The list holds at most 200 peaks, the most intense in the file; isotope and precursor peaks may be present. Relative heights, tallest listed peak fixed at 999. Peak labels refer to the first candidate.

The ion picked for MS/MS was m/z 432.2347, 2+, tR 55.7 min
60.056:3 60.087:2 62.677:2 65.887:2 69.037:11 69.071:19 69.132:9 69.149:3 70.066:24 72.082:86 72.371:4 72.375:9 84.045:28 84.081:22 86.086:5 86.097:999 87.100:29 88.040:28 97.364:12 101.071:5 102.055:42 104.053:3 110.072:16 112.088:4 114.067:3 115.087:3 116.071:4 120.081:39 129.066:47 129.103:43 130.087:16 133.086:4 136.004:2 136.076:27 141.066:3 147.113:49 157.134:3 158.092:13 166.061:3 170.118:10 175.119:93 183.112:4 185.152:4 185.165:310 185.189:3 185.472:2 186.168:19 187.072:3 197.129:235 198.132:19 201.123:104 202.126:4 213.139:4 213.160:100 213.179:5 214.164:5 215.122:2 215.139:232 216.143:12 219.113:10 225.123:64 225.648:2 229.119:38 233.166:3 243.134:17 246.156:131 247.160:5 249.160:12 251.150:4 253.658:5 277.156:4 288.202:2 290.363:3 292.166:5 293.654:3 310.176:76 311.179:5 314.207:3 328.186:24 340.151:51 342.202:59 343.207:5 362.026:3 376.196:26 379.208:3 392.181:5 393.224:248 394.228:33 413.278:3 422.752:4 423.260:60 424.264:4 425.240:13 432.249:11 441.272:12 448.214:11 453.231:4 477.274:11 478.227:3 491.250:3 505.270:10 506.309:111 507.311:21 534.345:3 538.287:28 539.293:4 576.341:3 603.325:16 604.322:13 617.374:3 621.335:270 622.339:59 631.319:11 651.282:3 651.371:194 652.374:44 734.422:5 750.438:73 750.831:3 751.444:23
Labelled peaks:
imm E-H2O	84.045
imm L/I	86.097
imm L/I isotope	87.100
imm D	88.040
a1+	102.055
imm R-NH3	112.088
imm F	120.081
y1-NH3+	158.092
y1+	175.119
internal-ID-CO	201.123
internal-ID-CO isotope	202.126
a2+	215.139
a2+ isotope	216.143
internal-FA	219.113
b2-H2O+	225.123
internal-ID	229.119
b2+	243.134
y2+	246.156
y2+ isotope	247.160
y4++	253.658
b3-H2O+	340.151
internal-IDL	342.202
internal-IDL isotope	343.207
y3-NH3+	376.196
y3+	393.224
y3+ isotope	394.228
b4-H2O+	453.231
y4+	506.309
y4+ isotope	507.311
y5-H2O+	603.325
y5+	621.335
y5+ isotope	622.339
y6+	734.422
Plausible peptides:
  EIDLFAR [0.99]
Modified residues: none | Monoisotopic mass: 862.4549 Da | Intensity explained: 60% | Protein: Amidohydrolase (Pden_3916, A1B8Y8) | Position in protein: 276-282 | Measured neutral mass: 862.455 Da | Order taken from the database: none
Likely also present: IVLDLYK, 2+, precursor 432.27. Ions: y1+ 147.113, b2+ 213.160, y2+ 310.176, y3+ 423.260, b4+ 441.272, y4+ 538.287, y5+ 651.371, y6+ 750.438

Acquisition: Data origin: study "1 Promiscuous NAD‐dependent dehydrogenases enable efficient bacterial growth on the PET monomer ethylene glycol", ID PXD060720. The sample was obtained from Paracoccus denitrificans SD1. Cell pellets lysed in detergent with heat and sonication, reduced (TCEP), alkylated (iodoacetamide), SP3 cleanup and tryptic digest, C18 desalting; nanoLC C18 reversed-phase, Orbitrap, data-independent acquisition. Sample details: material: cells. The proteins were cleaved with trypsin. MS/MS on Orbitrap Exploris 480, fragmentation by HCD.